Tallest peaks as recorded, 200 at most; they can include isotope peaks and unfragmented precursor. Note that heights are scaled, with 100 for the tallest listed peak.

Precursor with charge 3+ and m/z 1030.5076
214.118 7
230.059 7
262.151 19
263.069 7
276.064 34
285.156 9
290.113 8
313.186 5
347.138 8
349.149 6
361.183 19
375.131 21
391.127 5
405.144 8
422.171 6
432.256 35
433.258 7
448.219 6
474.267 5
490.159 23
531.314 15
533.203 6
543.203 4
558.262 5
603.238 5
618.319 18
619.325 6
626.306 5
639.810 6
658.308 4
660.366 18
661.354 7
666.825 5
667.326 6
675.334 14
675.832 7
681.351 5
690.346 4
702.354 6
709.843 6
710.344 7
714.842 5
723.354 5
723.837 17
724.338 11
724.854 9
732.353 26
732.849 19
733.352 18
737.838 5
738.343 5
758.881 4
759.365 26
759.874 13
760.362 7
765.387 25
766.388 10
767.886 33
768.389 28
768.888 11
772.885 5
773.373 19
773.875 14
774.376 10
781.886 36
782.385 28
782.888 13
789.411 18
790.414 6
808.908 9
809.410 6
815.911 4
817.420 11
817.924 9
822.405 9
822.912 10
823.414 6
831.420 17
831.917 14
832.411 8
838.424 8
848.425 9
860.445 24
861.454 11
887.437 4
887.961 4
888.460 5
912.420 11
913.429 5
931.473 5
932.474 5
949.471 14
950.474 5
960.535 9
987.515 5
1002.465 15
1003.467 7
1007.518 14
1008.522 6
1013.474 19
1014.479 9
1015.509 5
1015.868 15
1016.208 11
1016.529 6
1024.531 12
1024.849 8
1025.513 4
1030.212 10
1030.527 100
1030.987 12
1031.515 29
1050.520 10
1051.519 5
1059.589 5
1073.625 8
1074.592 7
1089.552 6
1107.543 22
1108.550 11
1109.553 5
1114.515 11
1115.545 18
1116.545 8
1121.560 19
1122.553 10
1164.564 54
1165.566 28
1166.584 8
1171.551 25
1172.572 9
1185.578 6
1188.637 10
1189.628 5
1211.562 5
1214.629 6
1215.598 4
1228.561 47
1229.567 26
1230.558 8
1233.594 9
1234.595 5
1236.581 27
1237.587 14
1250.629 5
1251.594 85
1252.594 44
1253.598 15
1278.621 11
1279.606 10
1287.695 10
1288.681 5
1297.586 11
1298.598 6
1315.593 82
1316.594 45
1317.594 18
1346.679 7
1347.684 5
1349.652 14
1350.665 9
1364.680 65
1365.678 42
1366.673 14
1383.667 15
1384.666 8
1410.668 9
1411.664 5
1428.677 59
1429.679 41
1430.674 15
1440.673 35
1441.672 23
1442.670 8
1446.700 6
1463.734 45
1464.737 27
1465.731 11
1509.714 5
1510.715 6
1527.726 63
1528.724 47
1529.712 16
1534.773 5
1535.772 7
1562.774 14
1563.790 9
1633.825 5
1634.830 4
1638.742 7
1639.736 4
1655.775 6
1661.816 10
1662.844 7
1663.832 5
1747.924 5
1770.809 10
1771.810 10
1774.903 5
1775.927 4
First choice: C[+57.0215]DVDIRKDLYANVVLSGGTTM[+15.9949]FSGIADR
Estimated probability: 0.99
Formula: C131H213N37O45S2; Monoisotopic mass: 3088.4958 Da; Error: +1.7 ppm; Source protein: Actin (DPMN_090958, A0A9D4QYS5); Protein positions: 286-313; Protein's organism: Dreissena polymorpha; Neutral mass: 3088.501 Da; Order not shown by the fragments: C1-D2, R6-K7, S23-G24, A26-R28
Fragment assignments: 214.118: int NV, 276.064: b2, 285.156: int ANV, 313.186: int NVV, 347.138: a3, 349.149: int YAN, 361.183: y3, 375.131: b3, 448.219: int YANV, 474.267: y4, 490.159: b4, 603.238: b5, 618.319: y6, 619.325: y6 iso1, 639.810: b10(2+), 658.308: y13(2+), 666.825: b11-17(2+), 667.326: b11-17(2+) iso1, 675.334: b11(2+), 675.832: b11(2+) iso1, 714.842: y14(2+), 723.354: b12-18(2+), 723.837: b12-17(2+), 724.338: b12-17(2+) iso1, 732.353: b12(2+), 732.849: b12(2+) iso1, 733.352: b12(2+) iso2, 765.387: y7, 766.388: y7 iso1, 772.885: b13-18(2+), 773.373: b13-17(2+), 773.875: b13-17(2+) iso1, 774.376: b13-17(2+) iso2, 781.886: b13(2+), 782.385: b13(2+) iso1, 782.888: b13(2+) iso2, 822.405: b14-18(2+), 822.912: b14-17(2+), 823.414: b14-17(2+) iso1, 831.420: b14(2+), 831.917: b14(2+) iso1, 832.411: b14(2+) iso2, 848.425: y8-64, 887.437: b7, 887.961: b15(2+), 888.460: b15(2+) iso1, 912.420: y8, 913.429: y8 iso1, 931.473: b16(2+), 949.471: y9-64, 950.474: y9-64 iso1, 1002.465: b8, 1003.467: b8 iso1, 1013.474: y9, 1014.479: y9 iso1, 1050.520: y10-64, 1051.519: y10-64 iso1, 1089.552: b20(2+), 1107.543: y11-64, 1108.550: y11-64 iso1, 1109.553: y11-64 iso2, 1114.515: y10, 1115.545: b9, 1116.545: b9 iso1, 1164.564: y12-64, 1165.566: y12-64 iso1, 1171.551: y11, 1228.561: y12, 1229.567: y12 iso1, 1236.581: b22(2+), 1251.594: y13-64, 1252.594: y13-64 iso1, 1253.598: y13-64 iso2, 1278.621: b10, 1297.586: y13-18, 1298.598: y13-18 iso1, 1315.593: y13, 1316.594: y13 iso1, 1317.594: y13 iso2, 1349.652: b11, 1350.665: b11 iso1, 1364.680: y14-64, 1365.678: y14-64 iso1, 1366.673: y14-64 iso2, 1410.668: y14-18, 1411.664: y14-18 iso1, 1428.677: y14, 1429.679: y14 iso1, 1430.674: y14 iso2, 1509.714: y15-18, 1510.715: y15-17, 1527.726: y15, 1528.724: y15 iso1, 1534.773: a13, 1535.772: a13 iso1, 1562.774: b13, 1563.790: b13 iso1, 1633.825: a14, 1634.830: a14 iso1, 1661.816: b14, 1774.903: b15

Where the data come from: Biological source: Dreissena polymorpha. The peptides result from digestion with trypsin. What were the spectra measured on? Q Exactive.